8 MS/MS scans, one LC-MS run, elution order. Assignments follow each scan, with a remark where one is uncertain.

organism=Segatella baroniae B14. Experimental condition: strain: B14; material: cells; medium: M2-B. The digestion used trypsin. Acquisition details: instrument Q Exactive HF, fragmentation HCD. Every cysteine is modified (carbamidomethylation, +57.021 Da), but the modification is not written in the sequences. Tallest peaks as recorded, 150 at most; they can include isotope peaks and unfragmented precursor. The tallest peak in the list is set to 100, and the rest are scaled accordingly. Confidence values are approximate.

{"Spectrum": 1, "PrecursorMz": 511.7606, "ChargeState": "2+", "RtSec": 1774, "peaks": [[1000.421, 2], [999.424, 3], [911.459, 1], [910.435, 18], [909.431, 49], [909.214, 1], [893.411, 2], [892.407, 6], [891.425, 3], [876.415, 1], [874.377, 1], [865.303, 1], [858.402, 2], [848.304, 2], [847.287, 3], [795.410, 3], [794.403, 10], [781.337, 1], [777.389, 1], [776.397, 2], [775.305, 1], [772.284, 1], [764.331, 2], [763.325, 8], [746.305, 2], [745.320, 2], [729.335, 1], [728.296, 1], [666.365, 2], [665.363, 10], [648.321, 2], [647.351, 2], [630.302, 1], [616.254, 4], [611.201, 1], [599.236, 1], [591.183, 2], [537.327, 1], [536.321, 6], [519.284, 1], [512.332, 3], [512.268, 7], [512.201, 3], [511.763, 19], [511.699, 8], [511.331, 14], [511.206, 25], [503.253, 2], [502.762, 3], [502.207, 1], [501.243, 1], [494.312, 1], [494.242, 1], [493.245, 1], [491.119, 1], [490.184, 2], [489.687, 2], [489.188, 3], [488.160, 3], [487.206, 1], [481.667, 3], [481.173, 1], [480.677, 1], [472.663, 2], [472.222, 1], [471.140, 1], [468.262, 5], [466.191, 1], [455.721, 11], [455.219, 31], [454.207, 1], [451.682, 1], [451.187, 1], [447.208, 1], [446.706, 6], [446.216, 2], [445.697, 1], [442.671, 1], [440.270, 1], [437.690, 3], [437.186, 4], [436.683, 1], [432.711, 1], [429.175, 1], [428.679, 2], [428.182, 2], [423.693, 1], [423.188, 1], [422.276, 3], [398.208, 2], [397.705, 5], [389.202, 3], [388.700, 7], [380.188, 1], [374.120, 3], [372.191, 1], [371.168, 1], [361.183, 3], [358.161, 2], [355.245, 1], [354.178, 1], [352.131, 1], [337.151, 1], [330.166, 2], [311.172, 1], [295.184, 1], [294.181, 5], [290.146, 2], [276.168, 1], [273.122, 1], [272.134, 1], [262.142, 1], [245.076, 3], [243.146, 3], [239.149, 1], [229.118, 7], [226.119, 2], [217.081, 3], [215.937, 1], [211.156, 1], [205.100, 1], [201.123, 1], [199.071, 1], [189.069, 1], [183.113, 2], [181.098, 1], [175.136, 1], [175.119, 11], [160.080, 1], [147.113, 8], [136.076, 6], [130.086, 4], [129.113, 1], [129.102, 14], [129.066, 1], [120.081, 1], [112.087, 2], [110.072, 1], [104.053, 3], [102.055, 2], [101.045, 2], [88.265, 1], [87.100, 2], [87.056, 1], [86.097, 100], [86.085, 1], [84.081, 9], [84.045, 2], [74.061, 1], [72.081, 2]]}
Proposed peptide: IN[Deamidated]EENKFK (confidence 99%)
Peak labels: 84.045 (imm. E-H2O); 84.081 (imm. K-NH3); 86.097 (imm. L/I); 87.056 (imm. N); 87.100 (imm. L/I iso1); 102.055 (imm. E); 120.081 (imm. F); 129.102 (y1-H2O); 130.086 (y1-NH3); 147.113 (y1); 201.123 (a2); 217.081 (N[Deamidated]E-CO internal); 229.118 (b2); 243.146 (NK internal); 245.076 (N[Deamidated]E internal); 294.181 (y2); 295.184 (y2 iso1); 330.166 (a3); 354.178 (ENK-H2O internal); 358.161 (b3); 372.191 (ENK internal); 374.120 (N[Deamidated]EE internal); 388.700 (y6-H2O²⁺); 389.202 (y6-H2O²⁺ iso1); 397.705 (y6²⁺); 398.208 (y6²⁺ iso1); 422.276 (y3); 446.216 (y7-H2O²⁺); 446.706 (y7-NH3²⁺); 447.208 (y7-NH3²⁺ iso1); 455.219 (y7²⁺); 455.721 (y7²⁺ iso1); 487.206 (b4); 488.160 (N[Deamidated]EEN internal); 503.253 (parent-NH3²⁺); 511.763 (parent²⁺); 512.268 (parent²⁺ iso1); 536.321 (y4); 537.327 (y4 iso1); 647.351 (y5-H2O); 665.363 (y5); 666.365 (y5 iso1); 729.335 (b6); 776.397 (y6-H2O); 794.403 (y6); 795.410 (y6 iso1); 858.402 (b7-H2O); 876.415 (b7); 891.425 (y7-H2O); 892.407 (y7-NH3); 893.411 (y7-NH3 iso1); 909.431 (y7); 910.435 (y7 iso1)

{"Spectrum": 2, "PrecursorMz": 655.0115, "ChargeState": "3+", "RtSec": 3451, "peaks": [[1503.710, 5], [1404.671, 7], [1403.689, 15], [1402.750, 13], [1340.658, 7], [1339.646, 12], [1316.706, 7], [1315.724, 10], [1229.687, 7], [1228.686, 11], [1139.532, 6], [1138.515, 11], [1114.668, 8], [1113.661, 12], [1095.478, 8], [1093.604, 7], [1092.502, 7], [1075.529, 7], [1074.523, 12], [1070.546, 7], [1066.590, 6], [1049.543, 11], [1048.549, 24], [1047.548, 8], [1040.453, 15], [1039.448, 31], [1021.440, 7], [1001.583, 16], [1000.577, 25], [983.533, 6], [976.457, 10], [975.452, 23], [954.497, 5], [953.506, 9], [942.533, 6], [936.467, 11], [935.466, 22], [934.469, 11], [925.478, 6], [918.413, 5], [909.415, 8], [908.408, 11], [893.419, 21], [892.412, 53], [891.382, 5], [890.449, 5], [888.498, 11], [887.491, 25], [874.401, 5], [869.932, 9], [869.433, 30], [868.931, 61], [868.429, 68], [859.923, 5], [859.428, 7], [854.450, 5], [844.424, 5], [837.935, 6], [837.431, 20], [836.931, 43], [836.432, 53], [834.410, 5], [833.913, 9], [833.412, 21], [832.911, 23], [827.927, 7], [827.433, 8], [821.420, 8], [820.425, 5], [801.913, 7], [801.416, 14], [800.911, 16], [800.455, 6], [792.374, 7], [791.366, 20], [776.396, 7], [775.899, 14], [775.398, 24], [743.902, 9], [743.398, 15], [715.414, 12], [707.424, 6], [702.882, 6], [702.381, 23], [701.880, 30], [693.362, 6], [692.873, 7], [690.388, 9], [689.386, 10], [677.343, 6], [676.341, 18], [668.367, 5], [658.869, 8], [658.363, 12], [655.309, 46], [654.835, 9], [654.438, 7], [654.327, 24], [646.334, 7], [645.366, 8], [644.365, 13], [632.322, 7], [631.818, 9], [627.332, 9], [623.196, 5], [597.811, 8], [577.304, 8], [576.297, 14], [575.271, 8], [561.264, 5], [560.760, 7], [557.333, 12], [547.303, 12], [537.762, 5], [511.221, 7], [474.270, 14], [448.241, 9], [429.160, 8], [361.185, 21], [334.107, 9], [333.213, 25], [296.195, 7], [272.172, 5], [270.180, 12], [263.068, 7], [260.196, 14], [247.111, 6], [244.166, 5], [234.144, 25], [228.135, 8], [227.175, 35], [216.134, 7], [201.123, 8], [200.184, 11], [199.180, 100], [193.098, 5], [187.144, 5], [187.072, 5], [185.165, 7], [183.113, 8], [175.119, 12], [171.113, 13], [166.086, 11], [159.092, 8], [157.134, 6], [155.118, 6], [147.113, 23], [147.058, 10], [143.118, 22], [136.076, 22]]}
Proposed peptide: LIADM[Oxidation]SSDILSRPVDVSK at M+1 (confidence 99%)
Peak labels: 147.113 (y1); 183.113 (LS-H2O internal); 187.072 (AD internal); 199.180 (a2); 200.184 (a2 iso1); 201.123 (LS internal); 216.134 (y2-H2O); 227.175 (b2); 234.144 (y2); 263.068 (DM[Oxidation] internal); 333.213 (y3); 334.107 (ADM[Oxidation] internal); 448.241 (y4); 547.303 (y5); 557.333 (y10²⁺); 627.332 (y6-NH3); 644.365 (y6); 645.366 (y6 iso1); 658.363 (y12²⁺); 658.869 (y12²⁺ iso1); 692.873 (y13-H2O²⁺); 693.362 (y13-NH3²⁺); 701.880 (y13²⁺); 702.381 (y13²⁺ iso1); 702.882 (y13²⁺ iso2); 743.398 (y14-CH4SO²⁺); 743.902 (y14-CH4SO²⁺ iso1); 775.398 (y14²⁺); 775.899 (y14²⁺ iso1); 776.396 (y14²⁺ iso2); 800.455 (y7); 800.911 (y15-CH4SO²⁺); 801.416 (y15-CH4SO²⁺ iso1); 801.913 (y15-CH4SO²⁺ iso2); 832.911 (y15²⁺); 833.412 (y15²⁺ iso1); 833.913 (y15²⁺ iso2); 834.410 (y15²⁺ iso3); 836.432 (y16-CH4SO²⁺); 836.931 (y16-CH4SO²⁺ iso1); 837.431 (y16-CH4SO²⁺ iso2); 837.935 (y16-CH4SO²⁺ iso3); 859.428 (y16-H2O²⁺); 859.923 (y16-H2O²⁺ iso1); 868.429 (y16²⁺); 868.931 (y16²⁺ iso1); 869.433 (y16²⁺ iso2); 869.932 (y16²⁺ iso3); 887.491 (y8); 888.498 (y8 iso1); 1000.577 (y9); 1001.583 (y9 iso1); 1113.661 (y10); 1114.668 (y10 iso1); 1228.686 (y11); 1229.687 (y11 iso1); 1315.724 (y12); 1402.750 (y13)

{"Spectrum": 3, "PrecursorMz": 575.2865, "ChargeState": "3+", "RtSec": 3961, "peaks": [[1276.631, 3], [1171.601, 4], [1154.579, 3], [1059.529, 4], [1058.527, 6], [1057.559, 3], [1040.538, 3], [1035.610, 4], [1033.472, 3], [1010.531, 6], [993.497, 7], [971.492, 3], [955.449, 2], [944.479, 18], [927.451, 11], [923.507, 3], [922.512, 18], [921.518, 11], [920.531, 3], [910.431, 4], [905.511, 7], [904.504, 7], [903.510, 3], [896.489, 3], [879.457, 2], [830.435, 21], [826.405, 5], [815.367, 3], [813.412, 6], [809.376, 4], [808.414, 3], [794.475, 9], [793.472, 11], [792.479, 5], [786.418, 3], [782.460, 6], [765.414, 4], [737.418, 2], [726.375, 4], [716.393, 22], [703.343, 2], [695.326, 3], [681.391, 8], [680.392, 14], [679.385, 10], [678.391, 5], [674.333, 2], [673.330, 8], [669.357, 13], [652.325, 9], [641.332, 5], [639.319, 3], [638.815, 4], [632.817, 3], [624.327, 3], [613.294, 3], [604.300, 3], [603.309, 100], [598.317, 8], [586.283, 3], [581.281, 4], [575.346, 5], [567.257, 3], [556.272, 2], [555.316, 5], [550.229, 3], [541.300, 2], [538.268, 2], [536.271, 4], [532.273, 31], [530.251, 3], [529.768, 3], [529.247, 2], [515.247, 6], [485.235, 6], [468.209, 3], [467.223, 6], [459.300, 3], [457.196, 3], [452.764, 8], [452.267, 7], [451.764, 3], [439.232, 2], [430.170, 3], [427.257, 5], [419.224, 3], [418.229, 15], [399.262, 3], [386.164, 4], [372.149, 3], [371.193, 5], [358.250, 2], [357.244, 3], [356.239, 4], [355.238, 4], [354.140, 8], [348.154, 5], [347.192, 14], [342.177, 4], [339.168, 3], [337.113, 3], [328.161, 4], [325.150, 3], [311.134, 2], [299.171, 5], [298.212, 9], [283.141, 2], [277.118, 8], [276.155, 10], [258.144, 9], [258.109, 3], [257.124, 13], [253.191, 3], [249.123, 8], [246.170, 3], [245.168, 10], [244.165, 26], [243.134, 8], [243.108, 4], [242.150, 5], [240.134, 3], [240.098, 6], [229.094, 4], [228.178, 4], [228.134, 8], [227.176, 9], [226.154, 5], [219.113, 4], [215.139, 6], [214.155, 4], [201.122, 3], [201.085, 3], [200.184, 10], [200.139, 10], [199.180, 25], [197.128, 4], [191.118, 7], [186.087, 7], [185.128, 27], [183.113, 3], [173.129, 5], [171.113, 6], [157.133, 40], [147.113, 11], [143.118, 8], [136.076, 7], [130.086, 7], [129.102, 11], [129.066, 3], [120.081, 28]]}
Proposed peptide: VAFEAFSNAIHYEPK at M+1 (confidence 95%)
Peak labels: 120.081 (imm. F); 129.102 (y1-H2O); 130.086 (y1-NH3); 136.076 (imm. Y); 143.118 (a2); 147.113 (y1); 171.113 (b2); 226.154 (y2-H2O); 244.165 (y2); 245.168 (y2 iso1); 246.170 (y2 iso2); 299.171 (NAI internal); 328.161 (y5-H2O²⁺); 348.154 (AFE internal); 430.170 (HYE internal); 529.768 (y9²⁺); 536.271 (y4); 638.815 (y11²⁺); 639.319 (y11²⁺ iso1); 673.330 (y5); 674.333 (y5 iso1); 703.343 (y12²⁺); 786.418 (y6); 971.492 (y8); 1058.527 (y9); 1059.529 (y9 iso1); 1276.631 (y11)

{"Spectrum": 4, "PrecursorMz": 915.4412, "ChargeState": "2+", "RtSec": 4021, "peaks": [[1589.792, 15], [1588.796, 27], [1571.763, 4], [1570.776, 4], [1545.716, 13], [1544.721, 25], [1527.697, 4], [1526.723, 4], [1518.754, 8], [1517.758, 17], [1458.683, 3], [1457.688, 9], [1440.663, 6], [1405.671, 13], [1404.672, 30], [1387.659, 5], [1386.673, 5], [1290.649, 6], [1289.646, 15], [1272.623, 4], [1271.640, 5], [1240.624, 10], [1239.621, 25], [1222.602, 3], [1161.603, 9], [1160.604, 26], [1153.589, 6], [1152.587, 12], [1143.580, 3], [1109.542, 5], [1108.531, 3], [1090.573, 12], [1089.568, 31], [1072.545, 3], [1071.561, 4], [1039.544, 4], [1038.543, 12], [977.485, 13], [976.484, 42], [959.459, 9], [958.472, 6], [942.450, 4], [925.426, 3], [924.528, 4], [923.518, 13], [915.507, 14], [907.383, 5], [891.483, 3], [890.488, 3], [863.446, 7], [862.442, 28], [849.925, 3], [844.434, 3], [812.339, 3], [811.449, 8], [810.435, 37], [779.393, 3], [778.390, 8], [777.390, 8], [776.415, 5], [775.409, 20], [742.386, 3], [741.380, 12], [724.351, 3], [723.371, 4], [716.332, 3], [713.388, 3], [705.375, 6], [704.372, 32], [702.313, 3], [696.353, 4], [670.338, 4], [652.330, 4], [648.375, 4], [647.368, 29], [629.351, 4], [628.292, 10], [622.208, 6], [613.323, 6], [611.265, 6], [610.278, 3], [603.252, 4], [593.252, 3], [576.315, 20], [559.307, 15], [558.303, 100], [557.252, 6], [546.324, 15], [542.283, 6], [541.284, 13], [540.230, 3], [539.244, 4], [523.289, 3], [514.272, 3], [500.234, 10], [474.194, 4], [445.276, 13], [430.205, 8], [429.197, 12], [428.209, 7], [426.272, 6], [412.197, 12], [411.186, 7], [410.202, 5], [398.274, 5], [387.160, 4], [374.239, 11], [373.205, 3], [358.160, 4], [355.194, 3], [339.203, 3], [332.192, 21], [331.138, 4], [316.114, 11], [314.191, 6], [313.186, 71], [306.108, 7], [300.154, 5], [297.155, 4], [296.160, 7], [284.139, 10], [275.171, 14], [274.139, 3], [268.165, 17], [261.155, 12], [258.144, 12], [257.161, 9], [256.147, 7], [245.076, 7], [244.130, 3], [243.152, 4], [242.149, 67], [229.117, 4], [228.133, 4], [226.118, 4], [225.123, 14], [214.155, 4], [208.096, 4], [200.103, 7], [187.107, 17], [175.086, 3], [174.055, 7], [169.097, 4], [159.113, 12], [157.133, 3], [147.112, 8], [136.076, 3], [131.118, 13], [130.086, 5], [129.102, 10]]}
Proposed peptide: VSVSW[Dioxidation]SNDIYTTLANK (confidence 90%)
Peak labels: 129.102 (y1-H2O); 130.086 (y1-NH3); 136.076 (imm. Y); 147.112 (y1); 159.113 (a2); 169.097 (b2-H2O); 187.107 (b2); 244.130 (y2-NH3); 261.155 (y2); 268.165 (b3-H2O); 274.139 (SVS internal); 332.192 (y3); 355.194 (b4-H2O); 373.205 (b4); 445.276 (y4); 546.324 (y5); 647.368 (y6); 648.375 (y6 iso1); 810.435 (y7); 907.383 (b8); 923.518 (y8); 924.528 (y8 iso1); 1038.543 (y9); 1039.544 (y9 iso1); 1152.587 (y10); 1153.589 (y10 iso1); 1222.602 (y11-NH3); 1239.621 (y11); 1240.624 (y11 iso1); 1440.663 (y12-NH3); 1457.688 (y12); 1458.683 (y12 iso1); 1526.723 (y13-H2O); 1527.697 (y13-NH3); 1544.721 (y13); 1545.716 (y13 iso1)

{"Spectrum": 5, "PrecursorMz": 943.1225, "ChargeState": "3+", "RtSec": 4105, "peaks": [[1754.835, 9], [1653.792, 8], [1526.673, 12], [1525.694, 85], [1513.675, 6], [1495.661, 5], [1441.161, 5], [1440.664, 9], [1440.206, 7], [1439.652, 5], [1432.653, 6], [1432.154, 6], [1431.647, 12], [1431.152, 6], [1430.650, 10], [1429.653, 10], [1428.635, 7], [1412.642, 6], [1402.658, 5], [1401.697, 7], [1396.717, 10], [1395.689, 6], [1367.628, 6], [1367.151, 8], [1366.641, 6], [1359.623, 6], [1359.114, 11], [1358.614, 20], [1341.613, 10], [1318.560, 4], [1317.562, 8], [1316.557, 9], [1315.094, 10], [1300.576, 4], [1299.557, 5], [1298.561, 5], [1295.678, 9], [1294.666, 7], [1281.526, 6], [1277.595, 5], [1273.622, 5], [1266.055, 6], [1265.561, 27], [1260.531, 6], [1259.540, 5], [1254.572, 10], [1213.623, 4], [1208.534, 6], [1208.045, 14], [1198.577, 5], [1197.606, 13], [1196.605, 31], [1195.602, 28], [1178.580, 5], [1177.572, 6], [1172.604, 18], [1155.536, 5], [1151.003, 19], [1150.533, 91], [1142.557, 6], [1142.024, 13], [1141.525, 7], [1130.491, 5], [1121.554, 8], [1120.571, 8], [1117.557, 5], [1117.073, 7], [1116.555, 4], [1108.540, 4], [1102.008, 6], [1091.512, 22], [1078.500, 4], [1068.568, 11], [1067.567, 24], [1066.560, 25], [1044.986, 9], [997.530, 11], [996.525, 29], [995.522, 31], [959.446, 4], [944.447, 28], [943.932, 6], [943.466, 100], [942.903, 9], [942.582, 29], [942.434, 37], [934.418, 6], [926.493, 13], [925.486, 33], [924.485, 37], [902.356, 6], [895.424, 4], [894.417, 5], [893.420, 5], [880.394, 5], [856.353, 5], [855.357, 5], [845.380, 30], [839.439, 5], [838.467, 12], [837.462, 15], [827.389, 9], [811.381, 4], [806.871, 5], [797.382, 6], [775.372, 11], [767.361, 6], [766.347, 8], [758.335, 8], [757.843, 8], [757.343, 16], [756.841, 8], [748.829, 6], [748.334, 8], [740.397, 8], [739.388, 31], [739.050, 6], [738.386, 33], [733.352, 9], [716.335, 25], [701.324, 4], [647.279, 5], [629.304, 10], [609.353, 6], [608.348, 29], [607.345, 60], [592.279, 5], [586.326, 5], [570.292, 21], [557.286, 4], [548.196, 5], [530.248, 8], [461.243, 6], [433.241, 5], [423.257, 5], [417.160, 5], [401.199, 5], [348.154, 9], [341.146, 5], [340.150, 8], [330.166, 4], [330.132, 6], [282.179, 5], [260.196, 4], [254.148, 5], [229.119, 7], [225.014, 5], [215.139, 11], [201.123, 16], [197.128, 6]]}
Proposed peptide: ELDENGNTKEEGITVEAASVMPSYIK at M+3 (confidence 90%) / ELDEN[Deamidated]GNTKEEGITVEAASVMPSYIK at M+2 (confidence 5%)
A deamidated peptide is hard to tell from a heavier isotope of the unmodified one.
Peak labels for the first candidate: 215.139 (a2); 260.196 (y2); 330.166 (a3); 340.150 (b3-H2O); 348.154 (PSY internal); 423.257 (y3); 607.345 (y5); 608.348 (y5 iso1); 609.353 (y5 iso2); 738.386 (y6); 739.388 (y6 iso1); 740.397 (y6 iso2); 756.841 (b14-H2O²⁺); 757.343 (b14-NH3²⁺); 757.843 (b14-NH3²⁺ iso1); 806.871 (b15-NH3²⁺); 837.462 (y7); 838.467 (y7 iso1); 855.357 (b8-H2O); 856.353 (b8-H2O iso1); 924.485 (y8); 925.486 (y8 iso1); 926.493 (y8 iso2); 995.522 (y9); 996.525 (y9 iso1); 997.530 (y9 iso2); 1066.560 (y10); 1067.567 (y10 iso1); 1068.568 (y10 iso2); 1130.491 (b10); 1195.602 (y11); 1196.605 (y11 iso1); 1197.606 (y11 iso2); 1259.540 (b11); 1294.666 (y12); 1295.678 (y12 iso1); 1298.561 (b12-H2O); 1299.557 (b12-H2O iso1); 1316.557 (b12); 1317.562 (b12 iso1); 1318.560 (b12 iso2); 1429.653 (b13); 1430.650 (b13 iso1); 1431.647 (b13 iso2); 1432.653 (b13 iso3); 1513.675 (b14-NH3)

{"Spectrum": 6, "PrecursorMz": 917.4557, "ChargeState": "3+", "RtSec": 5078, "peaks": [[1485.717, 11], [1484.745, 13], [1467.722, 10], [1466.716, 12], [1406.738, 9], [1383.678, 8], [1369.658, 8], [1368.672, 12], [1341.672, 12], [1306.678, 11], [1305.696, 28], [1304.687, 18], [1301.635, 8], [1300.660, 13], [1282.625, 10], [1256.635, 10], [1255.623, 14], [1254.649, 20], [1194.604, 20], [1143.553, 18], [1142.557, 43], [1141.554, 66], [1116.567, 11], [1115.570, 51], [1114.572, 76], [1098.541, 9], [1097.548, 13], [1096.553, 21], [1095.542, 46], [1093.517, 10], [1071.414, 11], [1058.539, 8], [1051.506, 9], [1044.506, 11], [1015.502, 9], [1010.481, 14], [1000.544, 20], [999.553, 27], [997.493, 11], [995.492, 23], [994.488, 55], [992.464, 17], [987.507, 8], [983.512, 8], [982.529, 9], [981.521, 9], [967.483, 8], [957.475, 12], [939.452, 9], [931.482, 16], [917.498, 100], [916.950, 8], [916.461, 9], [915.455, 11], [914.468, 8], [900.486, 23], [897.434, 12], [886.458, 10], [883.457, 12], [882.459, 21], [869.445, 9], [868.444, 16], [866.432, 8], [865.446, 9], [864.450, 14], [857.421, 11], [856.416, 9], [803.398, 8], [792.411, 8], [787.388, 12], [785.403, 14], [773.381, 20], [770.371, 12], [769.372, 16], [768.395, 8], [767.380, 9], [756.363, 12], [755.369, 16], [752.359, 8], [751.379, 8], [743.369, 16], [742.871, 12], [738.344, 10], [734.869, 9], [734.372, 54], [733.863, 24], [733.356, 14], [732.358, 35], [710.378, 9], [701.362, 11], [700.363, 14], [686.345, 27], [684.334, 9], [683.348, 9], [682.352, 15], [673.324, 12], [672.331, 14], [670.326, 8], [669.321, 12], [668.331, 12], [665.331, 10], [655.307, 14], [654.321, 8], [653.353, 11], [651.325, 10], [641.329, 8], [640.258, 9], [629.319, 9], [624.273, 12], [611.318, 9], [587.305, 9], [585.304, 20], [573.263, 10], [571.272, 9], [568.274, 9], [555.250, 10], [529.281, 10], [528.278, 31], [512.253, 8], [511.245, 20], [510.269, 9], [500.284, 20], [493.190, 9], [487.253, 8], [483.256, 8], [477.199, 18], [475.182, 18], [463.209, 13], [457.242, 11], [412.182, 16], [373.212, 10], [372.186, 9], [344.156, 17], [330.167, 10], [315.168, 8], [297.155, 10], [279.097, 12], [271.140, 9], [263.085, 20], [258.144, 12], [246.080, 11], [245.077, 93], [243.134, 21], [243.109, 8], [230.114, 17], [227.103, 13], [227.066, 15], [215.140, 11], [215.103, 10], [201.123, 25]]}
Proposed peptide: TGVNGVTASLVDWTTVTGATQNISLED at M+1 (confidence 85%)
Peak labels: 230.114 (TGA internal); 245.077 (y2-H2O); 246.080 (y2-H2O iso1); 258.144 (b3); 263.085 (y2); 271.140 (GVN internal); 297.155 (NIS-H2O internal); 315.168 (NIS internal); 330.167 (SLE internal); 344.156 (TQN internal); 372.186 (b4); 412.182 (b5-NH3); 457.242 (TQNI internal); 463.209 (y4); 500.284 (a6); 510.269 (b6-H2O); 511.245 (b6-NH3); 512.253 (b6-NH3 iso1); 528.278 (b6); 529.281 (b6 iso1); 611.318 (b7-H2O); 629.319 (b7); 672.331 (y6-H2O); 682.352 (b8-H2O); 700.363 (b8); 701.362 (b8 iso1); 769.372 (b9-H2O); 770.371 (b9-H2O iso1); 787.388 (b9); 882.459 (b10-H2O); 883.457 (b10-H2O iso1); 900.486 (b10); 981.521 (b11-H2O); 982.529 (b11-H2O iso1); 999.553 (b11); 1114.572 (b12); 1115.570 (b12 iso1); 1116.567 (b12 iso2); 1282.625 (b13-H2O); 1300.660 (b13); 1383.678 (b14-H2O); 1484.745 (b15-H2O); 1485.717 (b15-NH3)

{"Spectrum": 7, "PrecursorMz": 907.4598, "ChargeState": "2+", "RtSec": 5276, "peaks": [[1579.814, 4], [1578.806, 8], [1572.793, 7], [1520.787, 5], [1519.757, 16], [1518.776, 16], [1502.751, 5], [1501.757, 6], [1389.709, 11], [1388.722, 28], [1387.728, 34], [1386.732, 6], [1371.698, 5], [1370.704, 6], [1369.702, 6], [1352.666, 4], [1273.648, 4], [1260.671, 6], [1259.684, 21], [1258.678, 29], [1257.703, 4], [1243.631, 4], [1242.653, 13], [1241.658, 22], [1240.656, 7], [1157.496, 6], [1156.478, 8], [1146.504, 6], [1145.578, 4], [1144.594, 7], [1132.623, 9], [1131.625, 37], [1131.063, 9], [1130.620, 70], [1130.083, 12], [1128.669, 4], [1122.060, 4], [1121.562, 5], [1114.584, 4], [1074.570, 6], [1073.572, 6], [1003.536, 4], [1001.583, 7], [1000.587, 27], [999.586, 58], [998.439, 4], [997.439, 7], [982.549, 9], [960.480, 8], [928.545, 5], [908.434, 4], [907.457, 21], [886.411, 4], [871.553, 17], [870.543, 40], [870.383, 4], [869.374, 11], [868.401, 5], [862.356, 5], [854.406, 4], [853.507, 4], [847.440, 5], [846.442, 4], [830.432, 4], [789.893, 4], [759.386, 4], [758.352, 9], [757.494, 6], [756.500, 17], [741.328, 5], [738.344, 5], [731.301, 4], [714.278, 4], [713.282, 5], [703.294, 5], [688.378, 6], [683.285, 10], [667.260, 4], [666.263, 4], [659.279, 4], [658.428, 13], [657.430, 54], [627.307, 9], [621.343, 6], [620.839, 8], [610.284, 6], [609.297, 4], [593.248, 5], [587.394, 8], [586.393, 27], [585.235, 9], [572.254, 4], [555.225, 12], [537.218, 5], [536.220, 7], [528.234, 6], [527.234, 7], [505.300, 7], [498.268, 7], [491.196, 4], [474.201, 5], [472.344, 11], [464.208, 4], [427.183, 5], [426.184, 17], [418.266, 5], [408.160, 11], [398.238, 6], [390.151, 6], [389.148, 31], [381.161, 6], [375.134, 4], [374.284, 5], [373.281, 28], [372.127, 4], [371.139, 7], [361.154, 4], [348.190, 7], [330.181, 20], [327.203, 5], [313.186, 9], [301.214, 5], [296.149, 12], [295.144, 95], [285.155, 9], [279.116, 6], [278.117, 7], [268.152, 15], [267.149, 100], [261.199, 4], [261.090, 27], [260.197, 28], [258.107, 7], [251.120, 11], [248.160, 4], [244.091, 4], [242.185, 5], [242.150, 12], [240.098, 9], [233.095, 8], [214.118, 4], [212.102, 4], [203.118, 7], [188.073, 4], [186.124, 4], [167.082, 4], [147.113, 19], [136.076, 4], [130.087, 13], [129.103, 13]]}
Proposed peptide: FFMEQMENVANVILK at M+1 (confidence 99%)
Peak labels: 129.103 (y1-H2O); 130.087 (y1-NH3); 147.113 (y1); 186.124 (NV-CO internal); 214.118 (NV internal); 233.095 (ME-CO internal); 240.098 (EQ-H2O internal); 242.185 (y2-H2O); 244.091 (EN internal); 251.120 (FM-CO internal); 258.107 (EQ internal); 260.197 (y2); 261.090 (ME internal); 261.199 (y2 iso1); 267.149 (a2); 268.152 (a2 iso1); 279.116 (FM internal); 285.155 (NVA internal); 295.144 (b2); 296.149 (b2 iso1); 327.203 (NVI internal); 371.139 (MEQ-H2O internal); 373.281 (y3); 374.284 (y3 iso1); 375.134 (MEN internal); 389.148 (MEQ internal); 390.151 (FME-H2O internal); 398.238 (ANVI internal); 408.160 (FME internal); 426.184 (b3); 472.344 (y4); 474.201 (MENV internal); 527.234 (a4); 528.234 (a4 iso1); 536.220 (FMEQ internal); 555.225 (b4); 586.393 (y5); 587.394 (y5 iso1); 620.839 (y11-H2O²⁺); 621.343 (y11-H2O²⁺ iso1); 657.430 (y6); 658.428 (y6 iso1); 666.263 (b5-NH3); 683.285 (b5); 756.500 (y7); 853.507 (y8-NH3); 870.543 (y8); 871.553 (y8 iso1); 982.549 (y9-NH3); 999.586 (y9); 1000.587 (y9 iso1); 1001.583 (y9 iso2); 1130.620 (y10); 1131.625 (y10 iso1); 1132.623 (y10 iso2); 1156.478 (b9); 1240.656 (y11-H2O); 1241.658 (y11-NH3); 1242.653 (y11-NH3 iso1); 1258.678 (y11); 1259.684 (y11 iso1); 1369.702 (y12-H2O); 1370.704 (y12-NH3); 1371.698 (y12-NH3 iso1); 1387.728 (y12); 1388.722 (y12 iso1); 1501.757 (y13-NH3); 1502.751 (y13-NH3 iso1); 1518.776 (y13)

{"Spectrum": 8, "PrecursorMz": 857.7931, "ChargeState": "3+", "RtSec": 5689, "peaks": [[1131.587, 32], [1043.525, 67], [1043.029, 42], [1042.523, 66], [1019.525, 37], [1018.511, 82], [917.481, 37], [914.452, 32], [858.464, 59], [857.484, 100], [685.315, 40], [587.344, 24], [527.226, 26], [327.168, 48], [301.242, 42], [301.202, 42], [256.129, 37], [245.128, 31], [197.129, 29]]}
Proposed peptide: [Formyl]-LNATQEIPVIYGLLTTNDLQQAK (confidence 40%)
Peak labels: 197.129 (PV internal); 256.129 (b2); 327.168 (b3); 587.344 (y5); 685.315 (b6); 917.481 (y8); 1018.511 (y9); 1131.587 (y10)